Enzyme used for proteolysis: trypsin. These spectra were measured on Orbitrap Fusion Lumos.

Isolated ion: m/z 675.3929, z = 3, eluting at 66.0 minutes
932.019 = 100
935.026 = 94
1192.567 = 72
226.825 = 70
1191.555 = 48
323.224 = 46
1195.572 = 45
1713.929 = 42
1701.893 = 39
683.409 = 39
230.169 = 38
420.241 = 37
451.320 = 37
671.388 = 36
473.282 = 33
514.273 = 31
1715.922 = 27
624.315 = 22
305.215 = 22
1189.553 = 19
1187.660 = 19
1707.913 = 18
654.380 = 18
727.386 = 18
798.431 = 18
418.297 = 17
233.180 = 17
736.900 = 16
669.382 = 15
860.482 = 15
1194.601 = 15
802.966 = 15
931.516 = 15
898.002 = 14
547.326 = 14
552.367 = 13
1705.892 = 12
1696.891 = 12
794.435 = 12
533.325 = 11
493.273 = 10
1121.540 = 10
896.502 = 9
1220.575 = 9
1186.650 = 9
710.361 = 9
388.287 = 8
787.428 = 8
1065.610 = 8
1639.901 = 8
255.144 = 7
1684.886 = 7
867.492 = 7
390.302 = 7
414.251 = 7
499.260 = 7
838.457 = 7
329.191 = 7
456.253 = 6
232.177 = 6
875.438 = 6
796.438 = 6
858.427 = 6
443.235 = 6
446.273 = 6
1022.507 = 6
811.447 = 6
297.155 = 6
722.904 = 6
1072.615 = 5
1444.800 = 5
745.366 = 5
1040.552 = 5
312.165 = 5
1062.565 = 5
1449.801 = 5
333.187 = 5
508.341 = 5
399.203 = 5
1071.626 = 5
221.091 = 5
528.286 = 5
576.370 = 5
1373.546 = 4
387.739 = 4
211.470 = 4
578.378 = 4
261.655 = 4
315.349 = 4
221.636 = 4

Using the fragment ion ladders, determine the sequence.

Precursor m/z 675.3929 at 3+ works out to 2023.157 Da neutral mass.

The y ions, taken from the C-terminus, build up from water plus a proton (19.018):
y1 451.320: +432.302 = K(+304.21)
y2 552.367: +101.047 = T
y3 683.409: +131.042 = M
y4 798.431: +115.022 = D
Gap from the last y ion to MH+: 1225.73 = an unassigned stretch

b ions in order from the N-terminus, measured from a proton (1.007):
b1 420.241: +419.234 = D with the terminal +304.21
b2 533.325: +113.084 = L/I
b4 794.435: +261.110 = maybe F + N; order not shown

Between the cleavages of b 794.435 and y 798.431, by the precursor mass: 432.31 = K(+304.21)

The steps fix (tmtpro)-DL[261.110 Da]K(tmtpro)DMTK(tmtpro), where a mass stands for residues that they leave open. Mass does not tell L from I, so L stands for either.

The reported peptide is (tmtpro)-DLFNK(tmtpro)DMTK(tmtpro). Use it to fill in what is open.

- FN: calculated 261.111, observed 261.110
Total: 2023.159 Da calculated, 2023.157 Da from the precursor.

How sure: almost certain, 99%
Fragment annotation: 451.320 y1 | 552.367 y2 | 683.409 y3 | 798.431 y4 | 802.966 y8++ | 420.241 b1 | 533.325 b2 | 794.435 b4 | 671.388 b6++ | 736.900 b7++ | 787.428 b8++ | 669.382 prec-H2O+++ | 305.215 cleaved tag
Likely interfering peptide: (tmtpro)-GMMPPGFPGR, charge 2, m/z 675.85; its peaks: 329.191 y3 | 493.273 b2 | 624.315 b3 | 727.386 y7 | 858.427 y8 | 875.438 b6 | 1022.507 b7